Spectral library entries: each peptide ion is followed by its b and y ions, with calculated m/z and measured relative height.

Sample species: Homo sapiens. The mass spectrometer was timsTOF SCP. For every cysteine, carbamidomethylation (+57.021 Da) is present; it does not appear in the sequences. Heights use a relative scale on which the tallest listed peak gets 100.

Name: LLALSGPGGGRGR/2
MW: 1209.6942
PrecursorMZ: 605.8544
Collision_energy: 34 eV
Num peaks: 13
227.175 46 b2
232.140 83 y2
298.213 100 b3
445.263 11 y4
498.329 30 b5
555.350 40 b6
559.306 55 y6
656.359 45 y7
713.380 33 y8
800.412 81 y9
913.496 9 y10
984.533 38 y11
1036.590 25 b12

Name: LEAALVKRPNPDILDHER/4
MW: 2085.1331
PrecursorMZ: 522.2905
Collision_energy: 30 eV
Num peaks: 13
221.114 69 y3^2+
304.162 52 y2
314.171 37 b3
335.169 99 y5^2+
385.208 31 b4
441.220 100 y3
556.247 55 y4
652.870 48 b12^2+
669.331 59 y5
681.350 53 y11^2+
745.397 41 y12^2+
782.416 60 y6
897.442 40 y7

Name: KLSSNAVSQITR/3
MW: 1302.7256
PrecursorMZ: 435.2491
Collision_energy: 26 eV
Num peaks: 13
276.167 42 y2
329.218 52 b3
389.251 49 y3
416.250 6 b4
488.265 27 y9^2+
517.309 13 y4
530.293 40 b5
531.781 69 y10^2+
588.323 21 y11^2+
601.330 26 b6
604.341 100 y5
700.399 14 b7
703.410 46 y6

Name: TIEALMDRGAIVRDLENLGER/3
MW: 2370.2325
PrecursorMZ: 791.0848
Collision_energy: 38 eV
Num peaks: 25
344.182 73 b3
361.183 80 y3
415.219 14 b4
474.267 62 y4
494.250 62 b9^2+
551.286 76 y9^2+
588.310 13 y5
657.362 90 y11^2+
659.343 51 b6
717.353 45 y6
721.392 97 y13^2+
771.409 52 b14^2+
774.370 44 b7
799.442 73 y14^2+
827.951 55 b15^2+
830.437 41 y7
892.472 76 b16^2+
930.471 51 b8
945.464 37 y8
987.493 35 b9
1006.036 86 b18^2+
1058.530 27 b10
1079.058 10 y19^2+
1099.068 34 b20^2+
1101.565 100 y9

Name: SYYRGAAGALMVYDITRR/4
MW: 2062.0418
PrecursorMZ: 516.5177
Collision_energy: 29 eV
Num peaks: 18
273.180 76 y4^2+
412.225 100 y6^2+
413.696 42 b8^2+
432.268 44 y3
461.759 68 y7^2+
527.279 51 y8^2+
570.267 21 b4
571.277 10 b11^2+
583.821 68 y9^2+
619.340 56 y10^2+
647.850 52 y11^2+
660.379 28 y5
683.369 22 y12^2+
698.326 22 b6
747.398 50 y14^2+
769.363 22 b7
823.442 8 y6
897.421 47 b9

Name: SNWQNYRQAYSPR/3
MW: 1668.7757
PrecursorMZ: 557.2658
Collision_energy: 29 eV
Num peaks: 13
272.172 34 y2
359.204 55 y3
388.162 43 b3
439.236 100 y7^2+
520.767 61 y8^2+
522.267 61 y4
577.789 62 y9^2+
593.304 43 y5
641.818 66 y10^2+
721.363 24 y6
734.858 61 y11^2+
791.879 52 y12^2+
793.326 29 b6